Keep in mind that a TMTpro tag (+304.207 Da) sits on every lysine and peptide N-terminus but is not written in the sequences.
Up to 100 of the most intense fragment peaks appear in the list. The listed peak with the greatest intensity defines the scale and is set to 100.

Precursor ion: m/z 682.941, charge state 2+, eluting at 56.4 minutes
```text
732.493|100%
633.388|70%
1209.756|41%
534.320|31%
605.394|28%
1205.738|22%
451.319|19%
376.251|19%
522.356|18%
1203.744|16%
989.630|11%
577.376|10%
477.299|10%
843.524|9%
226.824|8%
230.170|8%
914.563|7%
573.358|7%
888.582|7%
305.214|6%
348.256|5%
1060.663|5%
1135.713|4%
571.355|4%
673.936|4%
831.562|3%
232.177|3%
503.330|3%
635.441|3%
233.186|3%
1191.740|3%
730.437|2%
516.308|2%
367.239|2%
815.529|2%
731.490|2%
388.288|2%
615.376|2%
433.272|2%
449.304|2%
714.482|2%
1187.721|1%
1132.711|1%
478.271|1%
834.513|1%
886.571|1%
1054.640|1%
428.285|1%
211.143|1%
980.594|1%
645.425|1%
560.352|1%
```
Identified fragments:
* 451.319 = y1+
* 522.356 = y2+
* 635.441 = y3+
* 732.493 = y4+
* 831.562 = y5+
* 888.582 = y6+
* 989.630 = y7+
* 376.251 = b1+
* 477.299 = b2+
* 534.320 = b3+
* 633.388 = b4+
* 730.437 = b5+
* 843.524 = b6+
* 914.563 = b7+
* 714.482 = y4-H2O+
* 516.308 = b3-H2O+
* 615.376 = b4-H2O+
* 348.256 = a1+
* 449.304 = a2+
* 605.394 = a4+
* 815.529 = a6+
* 886.571 = a7+
* 673.936 = prec-H2O++
* 211.143 = int(PL)
* 305.214 = tag ion
Rank 1: ATGVPLAK
Estimated confidence: firm, 99%
Alternatives: -
Mods: only the fixed ones; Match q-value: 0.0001; Observed mass: 1363.867 Da; Order taken from the database: none

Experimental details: The peptides result from digestion with trypsin. Measurements were performed with Orbitrap Fusion Lumos as the instrument.